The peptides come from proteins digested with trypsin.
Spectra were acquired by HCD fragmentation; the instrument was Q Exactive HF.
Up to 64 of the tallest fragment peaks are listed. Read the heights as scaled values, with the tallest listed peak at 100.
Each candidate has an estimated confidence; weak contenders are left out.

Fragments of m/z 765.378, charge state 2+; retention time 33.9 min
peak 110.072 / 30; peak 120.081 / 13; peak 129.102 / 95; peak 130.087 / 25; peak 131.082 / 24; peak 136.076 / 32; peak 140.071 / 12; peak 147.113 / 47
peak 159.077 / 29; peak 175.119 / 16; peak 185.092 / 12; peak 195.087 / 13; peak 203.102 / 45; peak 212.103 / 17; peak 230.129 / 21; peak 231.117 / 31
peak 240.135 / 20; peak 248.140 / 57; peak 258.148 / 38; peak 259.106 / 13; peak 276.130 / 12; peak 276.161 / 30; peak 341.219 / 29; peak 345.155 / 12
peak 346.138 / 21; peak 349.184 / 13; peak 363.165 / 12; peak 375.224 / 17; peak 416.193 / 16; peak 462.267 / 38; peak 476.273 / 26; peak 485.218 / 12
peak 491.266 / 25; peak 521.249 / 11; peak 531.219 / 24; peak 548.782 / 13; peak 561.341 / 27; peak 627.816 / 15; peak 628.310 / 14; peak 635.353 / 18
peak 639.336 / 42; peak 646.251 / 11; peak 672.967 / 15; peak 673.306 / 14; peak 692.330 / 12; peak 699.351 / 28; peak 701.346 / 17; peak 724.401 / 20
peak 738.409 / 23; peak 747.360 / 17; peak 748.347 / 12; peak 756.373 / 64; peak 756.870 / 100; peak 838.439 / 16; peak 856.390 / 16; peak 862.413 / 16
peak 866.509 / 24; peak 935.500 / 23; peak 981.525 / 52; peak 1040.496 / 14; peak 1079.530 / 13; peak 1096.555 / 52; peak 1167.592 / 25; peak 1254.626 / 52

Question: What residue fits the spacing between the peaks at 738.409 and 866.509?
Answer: Gap 128.100: lysine (K), residue mass 128.095.

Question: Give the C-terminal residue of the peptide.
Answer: K = lysine.

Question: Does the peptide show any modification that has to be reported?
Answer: Yes, deamidation on N5.

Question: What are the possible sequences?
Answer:
#1 QFSAN(deam)DKVYTVEK: 0.99

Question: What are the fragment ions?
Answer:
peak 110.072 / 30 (?); peak 120.081 / 13 (imm(F)); peak 129.102 / 95 (y1-H2O); peak 130.087 / 25 (y1-NH3); peak 131.082 / 24 (internal SA-CO); peak 136.076 / 32 (imm(Y)); peak 140.071 / 12 (?); peak 147.113 / 47 (y1)
peak 159.077 / 29 (internal SA); peak 175.119 / 16 (?); peak 185.092 / 12 (?); peak 195.087 / 13 (?); peak 203.102 / 45 (?); peak 212.103 / 17 (?); peak 230.129 / 21 (?); peak 231.117 / 31 (?)
peak 240.135 / 20 (?); peak 248.140 / 57 (a2); peak 258.148 / 38 (y2-H2O); peak 259.106 / 13 (b2-NH3); peak 276.130 / 12 (?); peak 276.161 / 30 (?); peak 341.219 / 29 (?); peak 345.155 / 12 (b3-H2O)
peak 346.138 / 21 (b3-NH3); peak 349.184 / 13 (?); peak 363.165 / 12 (b3); peak 375.224 / 17 (y3); peak 416.193 / 16 (b4-H2O); peak 462.267 / 38 (?); peak 476.273 / 26 (y4); peak 485.218 / 12 (?)
peak 491.266 / 25 (y8++); peak 521.249 / 11 (?); peak 531.219 / 24 (b5-H2O); peak 548.782 / 13 (y9++); peak 561.341 / 27 (?); peak 627.816 / 15 (y11++); peak 628.310 / 14 (?); peak 635.353 / 18 (?)
peak 639.336 / 42 (y5); peak 646.251 / 11 (b6-H2O); peak 672.967 / 15 (?); peak 673.306 / 14 (?); peak 692.330 / 12 (b12++); peak 699.351 / 28 (?); peak 701.346 / 17 (y12++); peak 724.401 / 20 (?)
peak 738.409 / 23 (y6); peak 747.360 / 17 (?); peak 748.347 / 12 (?); peak 756.373 / 64 (parent-H2O++); peak 756.870 / 100 (parent-NH3++); peak 838.439 / 16 (?); peak 856.390 / 16 (?); peak 862.413 / 16 (?)
peak 866.509 / 24 (y7); peak 935.500 / 23 (?); peak 981.525 / 52 (y8); peak 1040.496 / 14 (?); peak 1079.530 / 13 (y9-NH3); peak 1096.555 / 52 (y9); peak 1167.592 / 25 (y10); peak 1254.626 / 52 (y11)

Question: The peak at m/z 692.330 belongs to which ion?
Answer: That's b12++ at m/z 692.330, in other words the first 12 residues (QFSANDKVYTVE), charge 2+.